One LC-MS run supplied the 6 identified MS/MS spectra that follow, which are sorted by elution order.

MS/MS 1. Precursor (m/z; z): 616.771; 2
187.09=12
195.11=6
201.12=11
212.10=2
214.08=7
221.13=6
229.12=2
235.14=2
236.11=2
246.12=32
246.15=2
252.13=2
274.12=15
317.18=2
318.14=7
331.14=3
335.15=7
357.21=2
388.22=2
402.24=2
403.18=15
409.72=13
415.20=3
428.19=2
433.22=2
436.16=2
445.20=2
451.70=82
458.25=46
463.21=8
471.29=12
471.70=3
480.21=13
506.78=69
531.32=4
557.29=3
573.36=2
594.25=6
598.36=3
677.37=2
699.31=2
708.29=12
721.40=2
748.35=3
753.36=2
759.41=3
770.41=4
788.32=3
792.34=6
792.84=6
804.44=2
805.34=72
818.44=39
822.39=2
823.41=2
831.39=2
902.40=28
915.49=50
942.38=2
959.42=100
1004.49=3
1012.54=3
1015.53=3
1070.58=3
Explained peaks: 335.15 = y2 +C(cam)R, 463.21 = y3 +Q, 594.25 = y4 +M, 708.29 = y5 +N, 805.34 = y6 +P, 403.18 = y6^2, 902.40 = y7 +P, 451.70 = y7^2, 959.42 = y8 +G, 480.21 = y8^2, 274.12 = b2 +SW, 331.14 = b3 +G, 428.19 = b4 +P, 788.32 = y6-NH3, 942.38 = y8-NH3, 471.70 = y8-NH3^2, 246.12 = a2, 195.11 = internal-PP, 212.10 = internal-PN, 252.13 = internal-GPP
Best hit: SWGPPNMQC(cam)R
Reliability: very strong, 99%
Order not fixed by the main ion series: S1-W2, C9-R10

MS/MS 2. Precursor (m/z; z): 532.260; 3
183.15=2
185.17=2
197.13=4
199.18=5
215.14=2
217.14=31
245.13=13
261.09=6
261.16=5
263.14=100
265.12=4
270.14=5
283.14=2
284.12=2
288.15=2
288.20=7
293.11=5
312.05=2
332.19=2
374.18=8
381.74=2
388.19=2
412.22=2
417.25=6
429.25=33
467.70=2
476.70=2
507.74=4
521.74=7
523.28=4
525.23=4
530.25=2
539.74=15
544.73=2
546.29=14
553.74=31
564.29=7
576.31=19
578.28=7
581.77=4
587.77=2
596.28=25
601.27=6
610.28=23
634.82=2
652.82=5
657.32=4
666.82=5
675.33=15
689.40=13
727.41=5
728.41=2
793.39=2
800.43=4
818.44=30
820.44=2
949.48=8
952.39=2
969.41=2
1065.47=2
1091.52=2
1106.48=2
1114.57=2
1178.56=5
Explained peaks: 261.16 = y2 +NK, 332.19 = y3 +A, 429.25 = y4 +P, 576.31 = y5 +F, 689.40 = y6 +L, 818.44 = y7 +E, 949.48 = y8 +M, 412.22 = y4-NH3, 800.43 = y7-H2O, 523.28 = y9-NH3^2, 283.14 = internal-PAN, 374.18 = internal-LME
Best hit: M(ox)DNRLMELFPANK
Reliability: strong, 90%
Could also be: MDNRLM(ox)ELFPANK, very weak, 10%
The doubt is over which residue is modified.
Protein: eIF5-mimic protein 2 (BZW1, Q7L1Q6) | Order not fixed by the main ion series: M1-L5, N12-K13

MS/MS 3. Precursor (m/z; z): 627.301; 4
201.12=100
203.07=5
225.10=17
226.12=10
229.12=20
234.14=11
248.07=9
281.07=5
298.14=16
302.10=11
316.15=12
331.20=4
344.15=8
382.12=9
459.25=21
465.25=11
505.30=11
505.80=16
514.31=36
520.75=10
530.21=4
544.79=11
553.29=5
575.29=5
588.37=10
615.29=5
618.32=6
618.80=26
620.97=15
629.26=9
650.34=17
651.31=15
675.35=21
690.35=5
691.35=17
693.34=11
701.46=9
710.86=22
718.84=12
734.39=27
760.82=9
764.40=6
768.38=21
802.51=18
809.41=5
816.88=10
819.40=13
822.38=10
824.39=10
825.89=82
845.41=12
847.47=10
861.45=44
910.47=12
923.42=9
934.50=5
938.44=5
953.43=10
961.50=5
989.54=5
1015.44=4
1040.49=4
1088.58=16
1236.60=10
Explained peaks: 465.25 = y4, 651.31 = y6 +AD, 861.45 = y8 +PL, 989.54 = y9 +K, 575.29 = y10^2 +C(cam), 1236.60 = y11 +S, 618.80 = y11^2, 675.35 = y12^2 +L, 710.86 = y13^2 +A, 768.38 = y14^2 +D, 825.89 = y15^2 +D, 816.88 = y15-H2O^2, 953.43 = b9-H2O, 302.10 = internal-DDA, 344.15 = internal-DLD
Best hit: DPSTARDLDDALSC(cam)KPLADGNFK
Reliability: very strong, 99%
Protein: DIS3-like exonuclease 2 (DIS3L2, Q8IYB7) | Order not fixed by the main ion series: D1-L8, P16-L17, A18-D19, G20-K23

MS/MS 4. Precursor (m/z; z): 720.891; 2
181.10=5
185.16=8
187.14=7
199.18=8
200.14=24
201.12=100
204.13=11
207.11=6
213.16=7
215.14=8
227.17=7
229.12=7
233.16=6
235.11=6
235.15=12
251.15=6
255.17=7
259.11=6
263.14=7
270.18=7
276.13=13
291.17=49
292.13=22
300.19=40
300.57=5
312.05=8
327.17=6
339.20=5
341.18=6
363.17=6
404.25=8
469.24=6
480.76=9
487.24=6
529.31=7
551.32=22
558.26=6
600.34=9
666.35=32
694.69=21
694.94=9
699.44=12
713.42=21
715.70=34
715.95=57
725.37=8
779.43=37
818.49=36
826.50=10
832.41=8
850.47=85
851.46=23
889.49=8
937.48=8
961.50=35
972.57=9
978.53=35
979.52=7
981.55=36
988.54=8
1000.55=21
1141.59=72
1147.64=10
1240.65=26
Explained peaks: 204.13 = y2 +GK, 291.17 = y3 +S, 404.25 = y4 +I, 551.32 = y5 +F, 666.35 = y6 +D, 779.43 = y7 +L, 850.47 = y8 +A, 978.53 = y9 +Q, 1141.59 = y10 +Y, 1240.65 = y11 +V, 201.12 = b2 +SL, 300.19 = b3 +V, 961.50 = y9-NH3, 480.76 = y9-H2O^2, 185.16 = internal-LV-CO, 213.16 = internal-LV, 229.12 = internal-LD, 235.15 = internal-VY-CO, 263.14 = internal-VY, 292.13 = internal-YQ, 363.17 = internal-YQA
Best hit: SLVYQALDFISGK
Reliability: very strong, 99%
Protein: Condensin-2 complex subunit H2 (NCAPH2, Q6IBW4) | Order not fixed by the main ion series: S1-L2, G12-K13

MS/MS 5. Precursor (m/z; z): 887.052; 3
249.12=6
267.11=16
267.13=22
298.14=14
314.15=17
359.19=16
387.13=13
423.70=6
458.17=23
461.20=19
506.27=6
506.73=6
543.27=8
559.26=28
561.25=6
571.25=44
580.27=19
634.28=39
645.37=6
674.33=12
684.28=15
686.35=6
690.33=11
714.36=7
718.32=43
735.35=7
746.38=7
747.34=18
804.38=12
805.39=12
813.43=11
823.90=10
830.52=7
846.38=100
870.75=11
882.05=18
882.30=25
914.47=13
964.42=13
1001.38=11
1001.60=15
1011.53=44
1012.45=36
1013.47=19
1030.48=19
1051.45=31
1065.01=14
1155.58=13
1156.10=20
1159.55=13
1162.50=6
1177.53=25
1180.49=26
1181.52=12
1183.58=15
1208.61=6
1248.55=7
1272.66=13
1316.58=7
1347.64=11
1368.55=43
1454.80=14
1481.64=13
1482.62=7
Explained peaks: 267.13 = y2 +TF, 634.28 = y5 +HET, 804.38 = y7 +GI, 964.42 = y8 +C(cam), 1051.45 = y9 +S, 1180.49 = y10 +E, 1368.55 = y12 +GM, 1481.64 = y13 +L, 387.13 = b3 +C(cam)PE, 458.17 = b4 +A, 571.25 = b5 +L, 718.32 = b6 +F, 846.38 = b7 +Q, 1030.48 = b9 +PS, 1177.53 = b10 +F, 1347.64 = b12 +LG, 249.12 = y2-H2O, 1162.50 = y10-H2O, 1012.45 = b9-H2O, 690.33 = a6, 267.11 = internal-HE, 298.14 = internal-PEA, 686.35 = internal-PEALFQ, 805.39 = y7 13C
Best hit: C(cam)PEALFQPSFLGMESC(cam)GIHETTF isolated at M+1
Reliability: strong, 90%
Order not fixed by the main ion series: C1-E3, P8-S9, G17-I18, H19-T21, T22-F23

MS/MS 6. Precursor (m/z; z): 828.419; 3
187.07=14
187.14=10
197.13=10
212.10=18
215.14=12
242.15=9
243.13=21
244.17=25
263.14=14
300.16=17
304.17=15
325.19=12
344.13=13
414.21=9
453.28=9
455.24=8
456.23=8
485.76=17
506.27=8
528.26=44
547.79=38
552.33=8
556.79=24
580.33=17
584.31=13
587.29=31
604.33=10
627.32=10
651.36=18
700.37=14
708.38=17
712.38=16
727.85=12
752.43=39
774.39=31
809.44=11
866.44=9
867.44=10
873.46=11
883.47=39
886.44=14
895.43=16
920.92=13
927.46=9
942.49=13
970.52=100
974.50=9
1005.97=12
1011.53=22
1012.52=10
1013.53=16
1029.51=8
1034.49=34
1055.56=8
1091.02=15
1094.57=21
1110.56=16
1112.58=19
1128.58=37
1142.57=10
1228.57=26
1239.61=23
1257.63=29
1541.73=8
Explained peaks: 263.14 = y2 +PF, 528.26 = y5 +HAG, 627.32 = y6 +V, 774.39 = y7 +F, 873.46 = y8 +V, 970.52 = y9 +P, 485.76 = y9^2, 1128.58 = y11 +GT, 1257.63 = y12 +E, 187.07 = b2 +DA, 300.16 = b3 +I, 752.43 = b7, 883.47 = b8 +M, 1011.53 = b9 +Q, 506.27 = b9^2, 1112.58 = b10 +T, 556.79 = b10^2, 1110.56 = b21^2, 1239.61 = y12-H2O, 866.44 = b8-NH3, 1094.57 = b10-H2O, 547.79 = b10-H2O^2, 604.33 = b11-H2O^2, 187.14 = internal-TL-CO, 197.13 = internal-PV, 212.10 = internal-PN, 215.14 = internal-TL, 243.13 = internal-LE, 325.19 = internal-PNL, 453.28 = internal-IKPN, 455.24 = internal-FVHA, 456.23 = internal-PNLM, 651.36 = internal-PVFVHA, 867.44 = b8-NH3 13C
Best hit: DAIKPNLMQTLEGTPVFVHAGPF isolated at M+1
Reliability: strong, 90%
Order not fixed by the main ion series: D1-A2, K4-L7, G13-T14, H19-G21, P22-F23

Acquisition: The sample material stems from Homo sapiens. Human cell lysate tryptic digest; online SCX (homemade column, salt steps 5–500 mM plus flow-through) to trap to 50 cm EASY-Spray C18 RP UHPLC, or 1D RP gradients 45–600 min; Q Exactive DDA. The sample: material: cell lysate tryptic digest; method: 1D RP UHPLC-MS/MS, 600 min gradient. The experiment used HCD for fragmentation.